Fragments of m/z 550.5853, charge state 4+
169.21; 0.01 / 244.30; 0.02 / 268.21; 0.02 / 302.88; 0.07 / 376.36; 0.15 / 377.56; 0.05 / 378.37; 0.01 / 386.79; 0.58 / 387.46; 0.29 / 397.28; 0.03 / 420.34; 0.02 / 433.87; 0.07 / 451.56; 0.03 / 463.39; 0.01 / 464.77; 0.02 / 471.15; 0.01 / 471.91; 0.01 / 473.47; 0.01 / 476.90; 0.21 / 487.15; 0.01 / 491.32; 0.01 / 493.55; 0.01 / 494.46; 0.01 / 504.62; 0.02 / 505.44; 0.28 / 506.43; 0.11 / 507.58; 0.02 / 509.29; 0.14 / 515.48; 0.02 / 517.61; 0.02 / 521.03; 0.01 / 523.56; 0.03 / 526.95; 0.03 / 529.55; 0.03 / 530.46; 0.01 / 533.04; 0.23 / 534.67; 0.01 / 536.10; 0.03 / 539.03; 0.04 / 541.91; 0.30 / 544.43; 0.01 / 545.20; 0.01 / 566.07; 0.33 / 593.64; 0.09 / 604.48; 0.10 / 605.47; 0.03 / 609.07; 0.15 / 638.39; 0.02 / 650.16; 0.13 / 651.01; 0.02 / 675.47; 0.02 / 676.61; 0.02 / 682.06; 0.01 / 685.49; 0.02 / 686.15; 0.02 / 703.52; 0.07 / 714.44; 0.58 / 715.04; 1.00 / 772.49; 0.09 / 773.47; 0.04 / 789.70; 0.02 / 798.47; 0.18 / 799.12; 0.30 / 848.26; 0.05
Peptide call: [TMT6plex]-K[TMT6plex]VIEEQLEPAVEK[TMT6plex]
P(correct): 99%
Calculated mass: 2198.3131 Da
Error: -0.4 ppm
Peak annotations:
169.21; 0.01 ? / 244.30; 0.02 ? / 268.21; 0.02 ? / 302.88; 0.07 y3^2 / 376.36; 0.15 y1 / 377.56; 0.05 ? / 378.37; 0.01 ? / 386.79; 0.58 y5^2 / 387.46; 0.29 ? / 397.28; 0.03 ? / 420.34; 0.02 ? / 433.87; 0.07 ? / 451.56; 0.03 y6^2 / 463.39; 0.01 ? / 464.77; 0.02 ? / 471.15; 0.01 ? / 471.91; 0.01 ? / 473.47; 0.01 ? / 476.90; 0.21 ? / 487.15; 0.01 ? / 491.32; 0.01 ? / 493.55; 0.01 ? / 494.46; 0.01 ? / 504.62; 0.02 ? / 505.44; 0.28 y2 / 506.43; 0.11 y2 isotope / 507.58; 0.02 ? / 509.29; 0.14 ? / 515.48; 0.02 ? / 517.61; 0.02 ? / 521.03; 0.01 ? / 523.56; 0.03 ? / 526.95; 0.03 ? / 529.55; 0.03 b5^2 / 530.46; 0.01 ? / 533.04; 0.23 ? / 534.67; 0.01 ? / 536.10; 0.03 ? / 539.03; 0.04 ? / 541.91; 0.30 ? / 544.43; 0.01 ? / 545.20; 0.01 ? / 566.07; 0.33 ? / 593.64; 0.09 b6^2 / 604.48; 0.10 y3 / 605.47; 0.03 y3 isotope / 609.07; 0.15 ? / 638.39; 0.02 ? / 650.16; 0.13 b7^2 / 651.01; 0.02 ? / 675.47; 0.02 ? / 676.61; 0.02 ? / 682.06; 0.01 ? / 685.49; 0.02 ? / 686.15; 0.02 ? / 703.52; 0.07 ? / 714.44; 0.58 b8^2 / 715.04; 1.00 ? / 772.49; 0.09 y5 / 773.47; 0.04 y5 isotope / 789.70; 0.02 b10-18^2 / 798.47; 0.18 b10^2 or y12-17^2 / 799.12; 0.30 ? / 848.26; 0.05 b11^2

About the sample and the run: The sample was prepared from Homo sapiens. Cleavage enzyme: trypsin. Setup: Orbitrap Fusion Lumos, CID. Fragments were measured at unit resolution, so match them within 0.5 m/z.